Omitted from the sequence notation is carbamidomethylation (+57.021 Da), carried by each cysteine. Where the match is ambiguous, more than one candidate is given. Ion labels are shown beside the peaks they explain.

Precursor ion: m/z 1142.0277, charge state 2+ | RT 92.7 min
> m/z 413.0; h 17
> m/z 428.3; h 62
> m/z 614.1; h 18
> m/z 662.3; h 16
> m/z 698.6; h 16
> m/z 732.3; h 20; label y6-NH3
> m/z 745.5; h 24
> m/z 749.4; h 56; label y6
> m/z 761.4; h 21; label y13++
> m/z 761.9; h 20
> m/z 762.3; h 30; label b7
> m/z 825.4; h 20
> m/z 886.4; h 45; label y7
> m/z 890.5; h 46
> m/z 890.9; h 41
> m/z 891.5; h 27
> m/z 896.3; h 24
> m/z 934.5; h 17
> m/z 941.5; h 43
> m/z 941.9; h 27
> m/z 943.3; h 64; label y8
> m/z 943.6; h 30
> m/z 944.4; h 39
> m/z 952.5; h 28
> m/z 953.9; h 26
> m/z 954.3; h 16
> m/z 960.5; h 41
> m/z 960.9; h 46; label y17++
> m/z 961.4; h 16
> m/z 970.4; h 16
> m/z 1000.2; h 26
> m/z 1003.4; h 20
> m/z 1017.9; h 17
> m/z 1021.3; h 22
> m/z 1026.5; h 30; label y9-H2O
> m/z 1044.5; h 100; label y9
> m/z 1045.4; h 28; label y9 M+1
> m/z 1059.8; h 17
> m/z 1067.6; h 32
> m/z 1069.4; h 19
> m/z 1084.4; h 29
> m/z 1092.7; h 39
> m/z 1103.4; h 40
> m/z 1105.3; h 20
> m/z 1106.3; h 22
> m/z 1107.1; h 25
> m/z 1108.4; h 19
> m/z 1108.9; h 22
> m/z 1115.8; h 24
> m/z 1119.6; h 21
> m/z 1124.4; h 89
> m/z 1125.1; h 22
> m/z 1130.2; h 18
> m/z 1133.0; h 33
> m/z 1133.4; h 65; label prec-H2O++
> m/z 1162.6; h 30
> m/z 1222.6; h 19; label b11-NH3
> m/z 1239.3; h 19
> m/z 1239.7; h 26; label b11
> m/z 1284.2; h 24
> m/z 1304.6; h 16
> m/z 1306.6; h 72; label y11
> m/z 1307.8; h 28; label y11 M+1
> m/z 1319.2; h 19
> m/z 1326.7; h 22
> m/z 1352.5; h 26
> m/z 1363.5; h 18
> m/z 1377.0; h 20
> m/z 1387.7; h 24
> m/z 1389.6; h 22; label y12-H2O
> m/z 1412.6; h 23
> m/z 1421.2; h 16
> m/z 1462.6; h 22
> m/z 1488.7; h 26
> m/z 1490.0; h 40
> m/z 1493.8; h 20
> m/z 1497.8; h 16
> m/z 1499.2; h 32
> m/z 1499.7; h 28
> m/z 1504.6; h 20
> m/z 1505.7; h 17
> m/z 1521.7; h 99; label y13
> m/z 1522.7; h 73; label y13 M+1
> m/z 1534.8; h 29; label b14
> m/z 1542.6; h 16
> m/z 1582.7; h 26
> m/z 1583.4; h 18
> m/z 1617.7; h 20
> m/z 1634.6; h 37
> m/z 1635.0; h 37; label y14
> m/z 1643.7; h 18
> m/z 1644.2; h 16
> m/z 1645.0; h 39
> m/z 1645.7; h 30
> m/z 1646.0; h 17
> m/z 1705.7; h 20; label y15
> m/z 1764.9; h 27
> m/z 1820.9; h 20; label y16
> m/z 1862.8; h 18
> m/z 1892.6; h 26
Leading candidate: FTDVDALNTYVTGHNDELMK (confidence 99%)
Mods: none | Intensity explained: 32% | Cleavages seen: 10 of 19 | Protein: Stress-response A/B barrel domain-containing protein (AB1Y20_003962, A0AB34J823) | Protein positions: 88-107 | Precursor neutral mass: 2282.041 Da

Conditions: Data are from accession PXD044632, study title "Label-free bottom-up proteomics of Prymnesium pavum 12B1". The sample was obtained from Prymnesium parvum. Protein cleavage by trypsin. Acquisition details: instrument Orbitrap Fusion, fragmentation CID. Fragment m/z values are accurate only to about 0.5.